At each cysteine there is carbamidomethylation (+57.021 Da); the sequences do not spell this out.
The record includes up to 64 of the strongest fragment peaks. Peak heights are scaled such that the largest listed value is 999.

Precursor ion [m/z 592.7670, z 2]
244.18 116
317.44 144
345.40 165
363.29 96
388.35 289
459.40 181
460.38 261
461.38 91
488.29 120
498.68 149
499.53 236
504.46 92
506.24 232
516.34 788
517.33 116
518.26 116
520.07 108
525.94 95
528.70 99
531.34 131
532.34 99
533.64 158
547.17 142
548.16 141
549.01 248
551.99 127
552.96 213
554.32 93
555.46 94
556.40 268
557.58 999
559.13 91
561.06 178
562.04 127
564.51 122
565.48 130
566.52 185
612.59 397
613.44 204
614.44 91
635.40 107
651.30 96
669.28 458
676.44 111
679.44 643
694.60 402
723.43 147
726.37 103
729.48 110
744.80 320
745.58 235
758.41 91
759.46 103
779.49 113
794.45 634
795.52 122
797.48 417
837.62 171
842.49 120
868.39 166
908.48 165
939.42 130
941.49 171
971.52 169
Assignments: {"y(4)": 388.35, "y(5) +A": 459.40, "y(6) +G": 516.34, "y(7) +Y": 679.44, "y(8) +D": 794.45, "y(9) +F": 941.49, "y(11)++ +AD": 564.51, "b(3) +GAD": 244.18, "b(5) +FD": 506.24, "b(6) +Y": 669.28, "b(7) +G": 726.37, "b(8) +A": 797.48, "b(9) +A": 868.39, "b(10) +A": 939.42, "b(5)-H2O": 488.29, "b(6)-H2O": 651.30, "a(4)": 363.29, "y(6) M+1": 517.33, "y(8) M+1": 795.52}
Potential peptides:
1. GADFDYGAAAAR (near certain)
Modified residues: none; Formula: C51H73N15O18; Theoretical neutral mass: 1183.5258 Da; Share of listed intensity explained: 38%; Neutral mass: 1183.519 Da; Residues the ladder does not order: A2-D3, A11-R12

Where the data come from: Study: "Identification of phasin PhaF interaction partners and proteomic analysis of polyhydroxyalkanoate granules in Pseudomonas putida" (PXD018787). The specimen is from Pseudomonas putida KT2440. Conditions of this sample: strain: KT2440; material: PHA granules; medium: M63 nitrogen-limited minimal medium with 15 mM sodium octanoate; time: 24 hours; extract: sucrose gradient granule isolation. The digestion used trypsin. These are CID spectra acquired on LTQ Orbitrap Velos. Fragments were measured at unit resolution, so match them within 0.5 m/z.